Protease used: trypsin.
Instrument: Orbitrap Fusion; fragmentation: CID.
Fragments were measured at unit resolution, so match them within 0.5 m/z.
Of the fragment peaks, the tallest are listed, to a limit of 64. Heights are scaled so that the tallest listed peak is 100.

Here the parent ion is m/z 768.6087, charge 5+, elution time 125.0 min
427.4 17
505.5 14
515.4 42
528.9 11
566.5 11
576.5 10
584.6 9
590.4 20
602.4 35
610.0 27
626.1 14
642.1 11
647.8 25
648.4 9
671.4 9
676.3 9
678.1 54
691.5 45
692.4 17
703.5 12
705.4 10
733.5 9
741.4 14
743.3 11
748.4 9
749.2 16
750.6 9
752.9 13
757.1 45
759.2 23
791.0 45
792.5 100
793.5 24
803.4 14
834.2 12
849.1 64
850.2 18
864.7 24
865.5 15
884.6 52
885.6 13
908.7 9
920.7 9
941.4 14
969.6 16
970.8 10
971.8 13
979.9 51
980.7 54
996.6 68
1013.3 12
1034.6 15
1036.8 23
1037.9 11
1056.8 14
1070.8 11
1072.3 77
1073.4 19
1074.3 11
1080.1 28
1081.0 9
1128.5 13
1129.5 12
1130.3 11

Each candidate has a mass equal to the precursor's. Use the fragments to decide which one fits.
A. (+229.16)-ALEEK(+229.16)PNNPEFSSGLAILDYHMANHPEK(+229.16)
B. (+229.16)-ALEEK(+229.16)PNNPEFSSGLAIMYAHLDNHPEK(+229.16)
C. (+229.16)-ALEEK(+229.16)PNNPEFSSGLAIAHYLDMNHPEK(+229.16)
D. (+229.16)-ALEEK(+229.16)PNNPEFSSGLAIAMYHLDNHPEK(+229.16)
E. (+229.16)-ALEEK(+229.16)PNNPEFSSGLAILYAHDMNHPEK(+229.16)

Answer: D

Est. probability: 0.99
Identified fragments: 505.5 [y2+] | 602.4 [y3+] | 427.4 [y5++] | 610.0 [y8++] | 691.5 [y9++] | 757.1 [y10++] | 792.5 [y11++] | 849.1 [y12++] | 884.6 [y13++] | 969.6 [y15++] | 1013.3 [y16++] | 678.1 [b8++] | 791.0 [b10++] | 864.7 [b11++] | 979.9 [b14++] | 1036.8 [b15++] | 1072.3 [b16++] | 1128.5 [b17++] | 996.6 [b23+++] | 515.4 [a3+ or b5++] | 1056.8 [y17++ or y24+++]